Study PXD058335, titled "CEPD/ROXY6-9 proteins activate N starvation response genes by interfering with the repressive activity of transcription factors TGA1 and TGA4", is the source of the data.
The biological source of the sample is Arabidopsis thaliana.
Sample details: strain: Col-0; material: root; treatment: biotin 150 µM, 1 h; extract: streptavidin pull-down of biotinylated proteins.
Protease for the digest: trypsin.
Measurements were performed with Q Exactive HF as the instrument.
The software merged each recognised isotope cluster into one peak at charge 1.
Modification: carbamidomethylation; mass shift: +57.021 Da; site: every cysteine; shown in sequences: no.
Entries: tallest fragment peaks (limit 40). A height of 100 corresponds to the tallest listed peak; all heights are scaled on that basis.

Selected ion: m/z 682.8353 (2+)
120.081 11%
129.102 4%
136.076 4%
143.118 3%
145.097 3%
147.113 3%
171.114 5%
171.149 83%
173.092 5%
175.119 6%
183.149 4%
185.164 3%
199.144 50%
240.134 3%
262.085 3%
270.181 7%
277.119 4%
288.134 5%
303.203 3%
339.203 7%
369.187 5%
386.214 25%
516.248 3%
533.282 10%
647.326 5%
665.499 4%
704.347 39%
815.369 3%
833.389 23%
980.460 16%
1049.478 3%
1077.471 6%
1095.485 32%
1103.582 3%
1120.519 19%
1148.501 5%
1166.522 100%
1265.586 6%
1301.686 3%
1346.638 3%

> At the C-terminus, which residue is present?
R (arginine).

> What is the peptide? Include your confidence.
1. VVAS(fo)FEGNFPNR 90%

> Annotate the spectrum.
1166.52 y10; 171.15 a2; 199.14 b2; 704.35 y6; 1095.49 y9; 386.21 y3; 833.39 y7; 980.46 y8; 120.08 immonium F; 533.28 y4; 270.18 b3; 1077.47 y9-H2O; 175.12 y1; 1265.59 y11; 369.19 y3-NH3; 647.33 y5; 1148.50 y10-H2O; 171.11 internal-VA; 277.12 internal-FE; 143.12 internal-VA-CO

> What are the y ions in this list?
y1, y3, y4, y5, y6, y7, y8, y9, y10 and y11.

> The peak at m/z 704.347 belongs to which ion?
m/z 704.347, ion y6, the last 6 residues (GNFPNR), charge 1+.

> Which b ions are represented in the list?
b2 and b3.